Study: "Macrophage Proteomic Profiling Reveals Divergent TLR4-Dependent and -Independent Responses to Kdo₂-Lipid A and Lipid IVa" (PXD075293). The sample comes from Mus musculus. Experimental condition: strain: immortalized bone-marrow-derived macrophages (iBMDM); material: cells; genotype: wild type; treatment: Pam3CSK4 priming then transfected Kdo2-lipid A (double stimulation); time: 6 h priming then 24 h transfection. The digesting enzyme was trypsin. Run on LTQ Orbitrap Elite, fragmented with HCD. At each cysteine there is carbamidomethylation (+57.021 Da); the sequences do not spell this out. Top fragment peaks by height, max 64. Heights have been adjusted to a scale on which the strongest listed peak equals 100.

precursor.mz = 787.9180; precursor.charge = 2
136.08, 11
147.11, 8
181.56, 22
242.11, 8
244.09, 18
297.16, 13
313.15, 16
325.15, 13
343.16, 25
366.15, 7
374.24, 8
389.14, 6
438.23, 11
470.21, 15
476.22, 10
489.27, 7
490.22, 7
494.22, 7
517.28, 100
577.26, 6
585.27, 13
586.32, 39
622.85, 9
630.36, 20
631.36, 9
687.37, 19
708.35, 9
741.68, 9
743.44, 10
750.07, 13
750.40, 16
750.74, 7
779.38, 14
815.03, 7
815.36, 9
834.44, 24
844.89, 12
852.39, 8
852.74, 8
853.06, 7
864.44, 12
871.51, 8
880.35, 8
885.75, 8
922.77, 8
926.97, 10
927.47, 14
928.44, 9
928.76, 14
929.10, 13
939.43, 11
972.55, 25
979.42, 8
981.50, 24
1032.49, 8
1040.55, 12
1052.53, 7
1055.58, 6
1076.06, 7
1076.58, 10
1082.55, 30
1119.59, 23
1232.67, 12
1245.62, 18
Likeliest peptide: ENVIM(ox)TQILPCIK
Probability: 0.99
PTMs: oxidation on M5
Explained intensity: 37%
Bonds covered: 9 of 12
Source protein: Serine/threonine-protein phosphatase 2A 65 kDa regulatory subunit A alpha isoform (Ppp2r1a, Q76MZ3)
Position in protein: 319-331
Species: Mus musculus
Peak annotations: 147.11 y1; 517.28 y4; 630.36 y5; 743.44 y6; 871.51 y7; 972.55 y8; 1119.59 y9; 1232.67 y10; 244.09 b2; 343.16 b3; 325.15 b3-H2O; 438.23 b4-H2O; 585.27 b5-H2O; 815.36 b7-NH3; 927.47 b8-H2O; 928.44 b8-NH3; 1040.55 b9-H2O